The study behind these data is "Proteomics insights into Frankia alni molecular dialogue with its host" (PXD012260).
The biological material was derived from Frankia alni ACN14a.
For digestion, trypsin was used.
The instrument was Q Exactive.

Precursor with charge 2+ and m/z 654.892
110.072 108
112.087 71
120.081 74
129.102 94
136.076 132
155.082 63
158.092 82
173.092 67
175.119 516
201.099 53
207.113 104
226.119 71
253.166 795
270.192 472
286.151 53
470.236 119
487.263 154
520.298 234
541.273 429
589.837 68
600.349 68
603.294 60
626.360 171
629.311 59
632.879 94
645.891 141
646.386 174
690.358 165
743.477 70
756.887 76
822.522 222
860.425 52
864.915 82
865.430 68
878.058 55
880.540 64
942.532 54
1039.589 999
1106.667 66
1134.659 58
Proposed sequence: LRPGATLLPSGAR - 90%
Molecular formula: C57H101N19O16
Explained intensity: 69%
Bond coverage: 5 of 12
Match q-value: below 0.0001
Organism: Frankia alni
Neutral mass: 1307.769 Da
Order not shown by the fragments: L1-R2, G4-L7, P9-A12
Assigned peaks: {"y11": 1039.589, "b2-NH3": 253.166, "y1": 175.119, "b2": 270.192, "y11++": 520.298, "b8": 822.522, "p-NH3++": 646.386, "y5": 487.263, "p-H2O++": 645.891, "y5-NH3": 470.236, "y1-NH3": 158.092, "PGA internal": 226.119, "imm. R-NH3": 112.087, "y12-NH3++": 589.837, "y6": 600.349, "AT internal": 173.092, "a12": 1106.667, "PG internal": 155.082, "b12": 1134.659, "y10": 942.532, "y3-NH3": 286.151}